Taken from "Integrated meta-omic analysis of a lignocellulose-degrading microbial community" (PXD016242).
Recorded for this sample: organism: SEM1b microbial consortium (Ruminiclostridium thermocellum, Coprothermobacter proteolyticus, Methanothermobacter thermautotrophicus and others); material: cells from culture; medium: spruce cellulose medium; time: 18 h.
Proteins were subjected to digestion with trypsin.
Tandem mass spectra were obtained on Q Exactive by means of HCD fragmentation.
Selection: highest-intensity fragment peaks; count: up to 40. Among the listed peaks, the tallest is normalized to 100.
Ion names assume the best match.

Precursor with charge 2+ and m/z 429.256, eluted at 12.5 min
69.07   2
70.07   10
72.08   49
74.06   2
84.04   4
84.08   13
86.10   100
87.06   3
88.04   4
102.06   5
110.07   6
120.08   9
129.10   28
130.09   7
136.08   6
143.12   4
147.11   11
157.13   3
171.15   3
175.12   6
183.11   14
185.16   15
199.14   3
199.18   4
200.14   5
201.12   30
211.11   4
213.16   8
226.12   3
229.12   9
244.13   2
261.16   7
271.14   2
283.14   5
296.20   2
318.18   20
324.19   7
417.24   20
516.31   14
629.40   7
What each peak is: y_1 = 147.11 | y_2 = 261.16 | y_3 = 318.18 | y_4 = 417.24 | y_5 = 516.31 | y_6 = 629.40 | b_2 = 229.12 | y_1-H2O = 129.10 | y_1-NH3 = 130.09 | y_2-NH3 = 244.13 | b_2-H2O = 211.11 | b_3-H2O = 324.19 | a_1 = 102.06 | a_2 = 201.12 | int(VV-CO) = 171.15 | int(VI-CO) = 185.16 | int(VV) = 199.14 | int(VI) = 213.16 | int(VGN) = 271.14 | immonium V = 72.08 | immonium E-H2O = 84.04 | immonium K-NH3 = 84.08 | immonium L/I = 86.10 | immonium N = 87.06
Possible peptides:
1. EVIVVGNK (confidence 0.99)
Modifications: none
Chemical formula: C38H68N10O12
Calculated monoisotopic mass: 856.5018 Da
Explained intensity: 81%
Protein's organism: Coprothermobacter proteolyticus
Neutral mass: 856.497 Da